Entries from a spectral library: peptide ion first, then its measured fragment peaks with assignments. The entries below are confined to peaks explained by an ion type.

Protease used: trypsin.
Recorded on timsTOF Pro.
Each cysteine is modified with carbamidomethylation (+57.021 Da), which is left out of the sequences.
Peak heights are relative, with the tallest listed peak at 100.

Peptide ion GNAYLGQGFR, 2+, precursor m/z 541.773
[677.366, 100] y6
[564.286, 84] y5
[840.425, 65] y7
[911.468, 53] y8
[547.260, 11] y5-NH3
[378.176, 9] a4
[406.177, 7] b4
[660.342, 7] y6-NH3
[388.161, 5] b4-H2O
[507.265, 5] y4
[362.178, 4] y3-NH3
[519.247, 4] b5
[490.238, 3] y4-NH3
[243.108, 3] b3
[322.183, 3] y2
[389.153, 3] b4-NH3
Estimated probability: 99%